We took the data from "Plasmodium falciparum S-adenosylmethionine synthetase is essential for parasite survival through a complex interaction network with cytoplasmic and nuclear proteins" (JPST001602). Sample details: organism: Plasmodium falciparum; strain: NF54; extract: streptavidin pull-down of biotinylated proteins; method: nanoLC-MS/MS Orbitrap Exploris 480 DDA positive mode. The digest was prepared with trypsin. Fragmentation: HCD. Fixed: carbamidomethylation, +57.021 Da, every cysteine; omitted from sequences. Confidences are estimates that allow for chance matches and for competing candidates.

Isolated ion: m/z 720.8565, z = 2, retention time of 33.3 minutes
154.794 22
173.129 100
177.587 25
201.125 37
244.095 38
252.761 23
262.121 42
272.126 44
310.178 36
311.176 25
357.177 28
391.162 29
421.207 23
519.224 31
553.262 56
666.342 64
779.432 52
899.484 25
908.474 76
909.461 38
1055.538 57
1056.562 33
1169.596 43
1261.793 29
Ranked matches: {"DGVNFEIINEYK": "99%"}
Mods: none; Elemental formula: C65H97N15O22; Theoretical neutral mass: 1439.6933 Da; Precursor error: +3.6 ppm; Explained intensity: 60%; Cleavages seen: 7 of 11; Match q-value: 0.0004; Observed mass: 1439.698 Da
Fragment ions: 244.095 -> int(NE) | 262.121 -> int(NF) | 272.126 -> b3 | 310.178 -> y2 | 357.177 -> int(INE) | 391.162 -> int(NFE) | 421.207 -> y3-H2O | 553.262 -> y4 | 666.342 -> y5 | 779.432 -> y6 | 908.474 -> y7 | 1055.538 -> y8 | 1169.596 -> y9